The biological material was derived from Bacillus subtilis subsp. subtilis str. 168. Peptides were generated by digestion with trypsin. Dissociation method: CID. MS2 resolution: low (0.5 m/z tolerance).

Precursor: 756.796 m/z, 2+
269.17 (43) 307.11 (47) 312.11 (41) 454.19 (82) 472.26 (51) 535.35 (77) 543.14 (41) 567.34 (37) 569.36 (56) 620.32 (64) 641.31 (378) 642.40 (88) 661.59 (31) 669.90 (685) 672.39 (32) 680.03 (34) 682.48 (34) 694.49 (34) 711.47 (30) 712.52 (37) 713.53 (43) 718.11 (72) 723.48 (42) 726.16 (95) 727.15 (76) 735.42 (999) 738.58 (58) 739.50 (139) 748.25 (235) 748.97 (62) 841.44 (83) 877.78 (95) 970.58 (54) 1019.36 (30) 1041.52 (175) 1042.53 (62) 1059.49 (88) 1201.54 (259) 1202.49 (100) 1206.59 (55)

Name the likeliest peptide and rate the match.
[Carbamyl]-MHC[Carbamidomethyl]AENC[Carbamidomethyl]IFC[Carbamidomethyl]K - 0.85; else something else - 0.15

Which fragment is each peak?
307.11 = y2, 312.11 = b2, 454.19 = y3 or b3-H2O, 472.26 = b3, 543.14 = b4, 567.34 = y4, 669.90 = y10 2+, 672.39 = b5, 841.44 = y6, 970.58 = y7, 1041.52 = y8, 1059.49 = b8, 1201.54 = y9, 1202.49 = y9 iso1, 1206.59 = b9

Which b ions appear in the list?
b2, b3, b4, b5, b8 and b9.

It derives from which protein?
Protein hit (hit, O07513), residues 1 to 11.

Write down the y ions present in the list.
y2, y4, y6, y7, y8, y9 and y10.